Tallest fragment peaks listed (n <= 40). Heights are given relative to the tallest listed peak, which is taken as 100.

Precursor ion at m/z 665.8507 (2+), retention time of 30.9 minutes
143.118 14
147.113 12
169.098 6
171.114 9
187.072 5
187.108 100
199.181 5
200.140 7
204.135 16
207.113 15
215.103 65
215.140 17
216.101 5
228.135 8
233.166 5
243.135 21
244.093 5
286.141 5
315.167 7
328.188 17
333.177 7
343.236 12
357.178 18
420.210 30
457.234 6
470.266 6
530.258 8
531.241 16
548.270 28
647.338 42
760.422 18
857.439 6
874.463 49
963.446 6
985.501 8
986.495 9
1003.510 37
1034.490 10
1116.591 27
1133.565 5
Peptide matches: {"DVLENLVQSEGK": "99%"}
Error: +6.9 ppm
Matched intensity: 85%
Backbone bonds with an ion: 10 of 11
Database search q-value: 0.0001
Neutral mass: 1329.687 Da
Order not fixed by the main ion series: D1-V2
Ion assignments:
y_1+ 147.113
y_2+ 204.135
y_3+ 333.177
y_4+ 420.210
y_5+ 548.270
y_6+ 647.338
y_7+ 760.422
y_8+ 874.463
y_9+ 1003.510
y_10+ 1116.591
b_2+ 215.103
b_3+ 328.188
b_4+ 457.234
y_3-H2O+ 315.167
y_5-H2O+ 530.258
y_5-NH3+ 531.241
y_8-NH3+ 857.439
y_9-H2O+ 985.501
a_2+ 187.108
internal EG 187.072
internal NL-CO 200.140
internal LE-CO 215.140
internal NL 228.135
internal LE 243.135
internal EN 244.093
internal LEN 357.178
internal LENL 470.266

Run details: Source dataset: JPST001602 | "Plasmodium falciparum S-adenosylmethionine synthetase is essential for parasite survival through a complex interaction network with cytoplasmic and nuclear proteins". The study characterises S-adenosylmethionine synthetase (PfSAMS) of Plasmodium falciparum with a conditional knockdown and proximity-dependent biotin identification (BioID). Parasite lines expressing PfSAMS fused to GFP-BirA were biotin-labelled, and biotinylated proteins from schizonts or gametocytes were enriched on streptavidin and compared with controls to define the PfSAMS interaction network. Recorded for this sample: organism: Plasmodium falciparum; strain: NF54; extract: streptavidin pull-down of biotinylated proteins; method: nanoLC-MS/MS Orbitrap Exploris 480 DDA positive mode. The proteins were cleaved with trypsin. The method of fragmentation was HCD.